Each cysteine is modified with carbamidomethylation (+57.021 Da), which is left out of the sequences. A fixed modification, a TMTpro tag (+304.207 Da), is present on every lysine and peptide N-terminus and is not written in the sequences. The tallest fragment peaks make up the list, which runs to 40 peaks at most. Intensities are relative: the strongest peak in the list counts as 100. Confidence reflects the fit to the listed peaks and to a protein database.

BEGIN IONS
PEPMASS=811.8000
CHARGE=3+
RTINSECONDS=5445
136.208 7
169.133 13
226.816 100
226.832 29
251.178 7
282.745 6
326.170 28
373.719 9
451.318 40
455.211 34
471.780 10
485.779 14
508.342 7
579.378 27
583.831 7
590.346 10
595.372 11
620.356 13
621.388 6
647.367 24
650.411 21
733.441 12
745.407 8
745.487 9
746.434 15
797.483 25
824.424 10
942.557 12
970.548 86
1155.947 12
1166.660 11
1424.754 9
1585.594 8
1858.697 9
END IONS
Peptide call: GDLGVE(-h2o)IPVEEVIFAQK
Certainty: 90%
Other contenders: -
Formula: C100[13C]14H183N21[15N]4O32
Theoretical neutral mass: 2432.3812 Da
Matched intensity: 53%
Bonds covered: 10 of 16
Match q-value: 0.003
Annotation:
- 326.170: PVE internal
- 451.318: y1
- 455.211: PVEE internal
- 579.378: y2
- 590.346: b3
- 647.367: b4
- 650.411: y3
- 746.434: b5
- 797.483: y4
- 942.557: a7
- 970.548: b7
- 1166.660: b9
- 1424.754: b11

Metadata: Digestion was done with trypsin. Source instrument: Orbitrap Fusion Lumos.